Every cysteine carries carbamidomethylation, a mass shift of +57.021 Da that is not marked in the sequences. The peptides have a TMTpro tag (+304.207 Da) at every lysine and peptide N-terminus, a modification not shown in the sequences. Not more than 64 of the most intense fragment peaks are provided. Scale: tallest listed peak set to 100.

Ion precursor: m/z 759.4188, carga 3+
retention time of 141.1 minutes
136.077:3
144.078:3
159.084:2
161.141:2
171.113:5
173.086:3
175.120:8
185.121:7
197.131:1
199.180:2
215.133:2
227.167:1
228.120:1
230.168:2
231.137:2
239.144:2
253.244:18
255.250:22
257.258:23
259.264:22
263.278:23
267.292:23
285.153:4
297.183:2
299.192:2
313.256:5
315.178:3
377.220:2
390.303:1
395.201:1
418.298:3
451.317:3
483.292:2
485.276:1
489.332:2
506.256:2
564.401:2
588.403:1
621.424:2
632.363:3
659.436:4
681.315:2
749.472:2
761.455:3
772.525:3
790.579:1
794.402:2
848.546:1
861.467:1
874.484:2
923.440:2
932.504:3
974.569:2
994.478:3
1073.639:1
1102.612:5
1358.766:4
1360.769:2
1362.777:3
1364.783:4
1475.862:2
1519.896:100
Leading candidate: ESCLEAYTGIVQGLK - strong
Modifications: only the fixed ones; Theoretical neutral mass: 2275.2379 Da; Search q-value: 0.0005; Neutral mass: 2275.235 Da; Stretches of unproven order: E1-C3, Y7-I10
Fragment annotation:
- 136.08: immonium Y
- 451.32: y1
- 564.40: y2
- 621.42: y3
- 681.32: b3
- 749.47: y4
- 794.40: b4
- 848.55: y5
- 923.44: b5
- 994.48: b6

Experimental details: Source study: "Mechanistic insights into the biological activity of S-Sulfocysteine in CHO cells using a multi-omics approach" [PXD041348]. Organism: Cricetulus griseus. Conditions of this sample: run type: fraction series; strain: CHO-K1 GS; material: cells; extract: tryptic peptides, high pH reversed-phase fraction; fraction: fraction 3. For digestion, trypsin was used. The measurements were made on timsTOF Pro.